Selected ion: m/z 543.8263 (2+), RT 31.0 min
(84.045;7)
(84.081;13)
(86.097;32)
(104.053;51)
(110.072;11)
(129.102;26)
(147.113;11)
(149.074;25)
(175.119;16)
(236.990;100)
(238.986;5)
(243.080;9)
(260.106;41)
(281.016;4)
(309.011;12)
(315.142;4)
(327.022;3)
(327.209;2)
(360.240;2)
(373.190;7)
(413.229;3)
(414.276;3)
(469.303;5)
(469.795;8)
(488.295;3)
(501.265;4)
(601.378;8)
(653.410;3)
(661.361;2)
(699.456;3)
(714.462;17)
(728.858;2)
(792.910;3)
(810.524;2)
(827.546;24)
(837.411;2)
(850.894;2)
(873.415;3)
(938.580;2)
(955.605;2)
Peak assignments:
147.113: y1
488.295: y4
601.378: y5
714.462: y6
827.546: y7
414.276: y7++
955.605: y8
260.106: b2
373.190: b3
129.102: y1-H2O
810.524: y7-NH3
938.580: y8-NH3
469.795: y8-NH3++
243.080: b2-NH3
84.045: imm(Q-NH3)
84.081: imm(K-NH3)
86.097: imm(L/I)
104.053: imm(M)
ID: MQIIIRGQK 99%
Elemental formula: C47H87N15O12S | Mass error: +0.1 ppm | Share of listed intensity explained: 55% | Bonds covered: 6 of 8 | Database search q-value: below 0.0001 | Species: Mus musculus | Observed mass: 1085.638 Da | Order taken from the database: R6-Q8

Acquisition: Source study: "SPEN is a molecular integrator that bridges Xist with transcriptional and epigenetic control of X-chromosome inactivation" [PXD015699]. The biological material was derived from Mus musculus. Conditions of this sample: material: nuclear extract; extract: GFP-trap immunoprecipitate. Proteolytic enzyme: trypsin. Mass spectrometer Q Exactive HF-X, fragmentation HCD.